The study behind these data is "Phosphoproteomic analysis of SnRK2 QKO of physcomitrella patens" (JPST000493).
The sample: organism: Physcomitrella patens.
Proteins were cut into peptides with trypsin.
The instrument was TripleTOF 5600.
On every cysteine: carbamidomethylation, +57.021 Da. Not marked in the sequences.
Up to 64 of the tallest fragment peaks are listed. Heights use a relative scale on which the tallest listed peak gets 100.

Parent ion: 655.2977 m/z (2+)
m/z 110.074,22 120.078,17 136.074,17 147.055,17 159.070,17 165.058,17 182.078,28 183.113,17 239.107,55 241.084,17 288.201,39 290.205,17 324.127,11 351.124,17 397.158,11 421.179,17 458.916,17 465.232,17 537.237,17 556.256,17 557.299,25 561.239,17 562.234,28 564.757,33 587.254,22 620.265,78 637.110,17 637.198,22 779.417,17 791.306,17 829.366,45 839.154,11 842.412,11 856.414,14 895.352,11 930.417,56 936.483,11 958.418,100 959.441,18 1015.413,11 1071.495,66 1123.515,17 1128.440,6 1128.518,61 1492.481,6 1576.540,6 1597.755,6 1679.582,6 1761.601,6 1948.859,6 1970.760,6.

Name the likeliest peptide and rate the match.
DAEDRLEELGY
Est. probability: 99%
Other candidates: none in contention

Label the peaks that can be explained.
  136.074 immonium Y
  182.078 y1
  239.107 y2
  556.256 b10-NH3^2+
  564.757 b10^2+
  587.254 b5
  829.366 b7
  930.417 a8
  958.418 b8
  1071.495 b9
  1123.515 y9
  1128.518 b10